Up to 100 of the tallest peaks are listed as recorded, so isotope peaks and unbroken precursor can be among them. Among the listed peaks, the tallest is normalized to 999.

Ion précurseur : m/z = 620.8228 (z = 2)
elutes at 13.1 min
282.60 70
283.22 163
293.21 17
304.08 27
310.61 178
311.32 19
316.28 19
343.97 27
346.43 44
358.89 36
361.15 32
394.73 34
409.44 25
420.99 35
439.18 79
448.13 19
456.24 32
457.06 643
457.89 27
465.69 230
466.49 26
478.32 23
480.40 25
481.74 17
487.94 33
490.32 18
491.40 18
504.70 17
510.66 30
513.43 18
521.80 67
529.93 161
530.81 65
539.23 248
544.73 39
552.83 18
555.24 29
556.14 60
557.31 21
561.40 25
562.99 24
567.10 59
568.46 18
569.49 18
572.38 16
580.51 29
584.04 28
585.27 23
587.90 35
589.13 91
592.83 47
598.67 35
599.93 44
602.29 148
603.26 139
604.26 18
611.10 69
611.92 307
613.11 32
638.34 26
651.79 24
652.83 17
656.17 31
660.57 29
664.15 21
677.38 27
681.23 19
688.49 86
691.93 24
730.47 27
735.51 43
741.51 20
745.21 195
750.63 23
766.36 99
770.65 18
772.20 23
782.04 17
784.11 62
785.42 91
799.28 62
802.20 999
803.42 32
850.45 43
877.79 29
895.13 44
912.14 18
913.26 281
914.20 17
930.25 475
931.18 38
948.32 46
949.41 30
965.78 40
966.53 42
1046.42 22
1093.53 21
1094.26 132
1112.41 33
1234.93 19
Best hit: YFQGGVNEAKK
P(correct): 99%
PTMs: none
Formula: C56H85N15O17
Calculated mass: 1239.6248 Da
Precursor error: +5.0 ppm
Matched intensity: 55%
Bond coverage: 9 of 10
From protein: Inosine-5'-monophosphate dehydrogenase (guaB, A0A2T5IIF9)
Order not fixed by the main ion series: A9-K10
Ions assigned: [(589.13, "y5"), (688.49, "y6"), (745.21, "y7"), (802.20, "y8"), (930.25, "y9"), (465.69, "y9^2"), (539.23, "y10^2"), (766.36, "b7"), (895.13, "b8"), (1094.26, "b10"), (913.26, "y9-NH3"), (420.99, "b3-H2O"), (948.32, "b9-H2O"), (457.06, "y4-H2O or y9-H2O^2"), (611.92, "precursor-H2O^2"), (914.20, "y9-NH3 13C"), (931.18, "y9 13C"), (949.41, "b9-H2O 13C")]

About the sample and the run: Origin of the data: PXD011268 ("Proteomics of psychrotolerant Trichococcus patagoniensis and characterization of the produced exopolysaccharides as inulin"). Sampled organism(s): Trichococcus patagoniensis. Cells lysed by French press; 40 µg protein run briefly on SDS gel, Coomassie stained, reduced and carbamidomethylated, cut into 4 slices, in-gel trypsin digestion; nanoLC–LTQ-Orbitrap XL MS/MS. Sample details: strain: DSM 18806T; material: cells; treatment: growth at 0 °C; extract: French press lysate, in-gel tryptic digest; fraction: gel slice b. Proteins were subjected to digestion with trypsin. Precursors were fragmented using CID. Fragment m/z values are accurate only to about 0.5.